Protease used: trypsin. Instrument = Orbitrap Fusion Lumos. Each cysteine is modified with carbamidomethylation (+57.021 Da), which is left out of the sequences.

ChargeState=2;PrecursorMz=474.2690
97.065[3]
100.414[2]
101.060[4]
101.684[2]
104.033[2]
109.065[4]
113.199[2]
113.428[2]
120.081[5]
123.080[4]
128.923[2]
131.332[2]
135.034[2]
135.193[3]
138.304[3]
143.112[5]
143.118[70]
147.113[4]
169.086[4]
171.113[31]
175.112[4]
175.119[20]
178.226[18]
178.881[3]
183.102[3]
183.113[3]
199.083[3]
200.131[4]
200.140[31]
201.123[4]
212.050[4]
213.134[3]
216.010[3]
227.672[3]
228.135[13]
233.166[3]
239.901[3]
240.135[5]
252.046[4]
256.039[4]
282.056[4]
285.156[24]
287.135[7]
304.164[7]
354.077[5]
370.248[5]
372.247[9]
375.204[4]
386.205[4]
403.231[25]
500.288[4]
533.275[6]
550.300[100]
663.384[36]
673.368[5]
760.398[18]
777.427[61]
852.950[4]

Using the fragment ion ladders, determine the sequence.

In neutral form, the 2+ precursor at m/z 474.2690 has a mass of 946.523 Da.

y ladder (C-terminus first), start = water + proton (19.018):
y1 175.119: +156.101 = R
y2 304.164: +129.045 = E
y3 403.231: +99.067 = V
y4 550.300: +147.069 = F
y5 663.384: +113.084 = L/I
y6 777.427: +114.043 = N
Remaining mass between the last y ion and MH+: 170.10 = possibly A + V, or G + L/I (order not shown)

b series (read from the N-terminus; start 1.007, a proton):
b2 171.113: +170.106 = possibly A + V, or G + L/I (order not shown)
b3 285.156: +114.043 = N

Combined: (170.106 Da)NLFVER. These steps give only the mass of each gap. L is written for L/I.

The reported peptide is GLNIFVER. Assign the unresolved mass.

170.106 Da is GL, whose residues add up to 170.106.
Calculated mass 946.524 Da; observed 946.523 Da.

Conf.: almost certain
Matched peaks: Imm-F at 120.081; a2 at 143.118; b2 at 171.113; y1 at 175.119; internal LN-CO at 200.140; internal LN at 228.135; b3 at 285.156; y2-NH3 at 287.135; y2 at 304.164; internal NIF at 375.204; y3-NH3 at 386.205; y3 at 403.231; y4-NH3 at 533.275; y4 at 550.300; y5 at 663.384; y6-NH3 at 760.398; y6 at 777.427